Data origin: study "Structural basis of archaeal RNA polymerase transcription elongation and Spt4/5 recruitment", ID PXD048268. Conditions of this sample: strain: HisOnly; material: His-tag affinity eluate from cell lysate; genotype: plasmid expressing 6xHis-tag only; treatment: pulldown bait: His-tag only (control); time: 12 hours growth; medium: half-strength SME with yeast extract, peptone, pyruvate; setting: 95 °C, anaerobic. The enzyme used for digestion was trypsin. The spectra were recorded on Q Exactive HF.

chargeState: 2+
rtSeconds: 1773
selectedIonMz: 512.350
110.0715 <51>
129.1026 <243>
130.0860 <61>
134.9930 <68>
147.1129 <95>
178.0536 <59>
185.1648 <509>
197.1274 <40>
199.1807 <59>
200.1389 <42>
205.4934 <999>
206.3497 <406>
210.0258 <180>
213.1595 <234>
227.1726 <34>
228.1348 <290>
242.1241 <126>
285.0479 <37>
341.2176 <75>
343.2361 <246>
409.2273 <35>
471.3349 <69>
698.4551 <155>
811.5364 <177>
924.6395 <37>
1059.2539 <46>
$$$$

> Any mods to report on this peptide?
Negative.

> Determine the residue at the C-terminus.
K (lysine).

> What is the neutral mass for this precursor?
Taking the proton mass 1.00728 off the m/z and then multiplying by 2 gives 1022.685 Da.

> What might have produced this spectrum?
{"VLLNIKPVK": "99%"}

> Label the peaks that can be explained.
{"129.1026": "y1-H2O", "130.0860": "y1-NH3", "147.1129": "y1", "185.1648": "a2", "213.1595": "b2", "341.2176": "y6-NH3++", "343.2361": "y3", "471.3349": "y4", "698.4551": "y6", "811.5364": "y7", "924.6395": "y8"}

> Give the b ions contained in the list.
b2.